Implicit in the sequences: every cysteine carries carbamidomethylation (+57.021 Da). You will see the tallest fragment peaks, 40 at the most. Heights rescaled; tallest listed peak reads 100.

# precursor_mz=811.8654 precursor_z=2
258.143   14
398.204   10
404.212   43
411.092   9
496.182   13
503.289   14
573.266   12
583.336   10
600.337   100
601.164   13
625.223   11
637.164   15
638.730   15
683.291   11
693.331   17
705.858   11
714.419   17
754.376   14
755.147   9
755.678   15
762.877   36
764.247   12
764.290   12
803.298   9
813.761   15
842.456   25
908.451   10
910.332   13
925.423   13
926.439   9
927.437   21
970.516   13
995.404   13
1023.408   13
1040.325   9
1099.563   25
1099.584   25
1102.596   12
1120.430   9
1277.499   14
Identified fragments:
y3 +EQK	404.212
y4 +V	503.289
y5 +P	600.337
y7 +EI	842.456
y8 +Q	970.516
y9 +E	1099.563
b3 +NS(ph)E	411.092
b7	910.332
b8 +I	1023.408
y2-NH3	258.143
y12-H3PO4^2	705.858
b6-H3PO4	683.291
b6-NH3	764.247
b8-H3PO4	925.423
a8	995.404
p-H3PO4^2	762.877
Top candidate: NS(ph)EIEQEIPVEQK (very high, 99%)
Elemental formula: C65H108N17O29P
Mass error: -4.6 ppm
Bond coverage: 8 of 12
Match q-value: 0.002
Protein match: Nucleolar RNA helicase 2 (DDX21, Q9NR30)
Protein positions: 172-184
Termini: one end was not made by the enzyme

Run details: The analysed material came from Homo sapiens. Sample conditions: strain: HEK293T; material: cell lysate; extract: TiO2 phosphopeptide enrichment. For digestion, trypsin was used.